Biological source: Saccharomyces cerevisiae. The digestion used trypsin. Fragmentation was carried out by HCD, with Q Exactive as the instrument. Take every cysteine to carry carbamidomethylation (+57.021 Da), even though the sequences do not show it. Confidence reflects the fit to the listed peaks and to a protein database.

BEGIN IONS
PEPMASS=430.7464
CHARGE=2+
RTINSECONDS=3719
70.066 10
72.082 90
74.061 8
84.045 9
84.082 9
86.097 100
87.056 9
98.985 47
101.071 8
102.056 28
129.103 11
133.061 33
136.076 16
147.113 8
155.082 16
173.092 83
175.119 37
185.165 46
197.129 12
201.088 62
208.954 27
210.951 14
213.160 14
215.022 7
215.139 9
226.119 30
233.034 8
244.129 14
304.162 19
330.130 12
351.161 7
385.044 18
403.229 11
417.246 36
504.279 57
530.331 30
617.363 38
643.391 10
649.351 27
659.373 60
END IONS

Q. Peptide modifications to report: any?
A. No, nothing to report.

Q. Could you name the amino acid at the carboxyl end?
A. It is arginine (R).

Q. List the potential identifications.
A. GSVITVER (99%)

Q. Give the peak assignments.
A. 72.082 (V immonium); 74.061 (T immonium); 84.045 (E-H2O immonium); 86.097 (L/I immonium); 102.056 (E immonium); 175.119 (y1); 226.119 (b3-H2O); 244.129 (b3); 304.162 (y2); 403.229 (y3); 504.279 (y4); 617.363 (y5)
Likely interfering peptide: AEEILER, 2+, precursor 430.23. Ions: 201.088 (b2); 330.130 (b3); 417.246 (y3); 530.331 (y4); 659.373 (y5)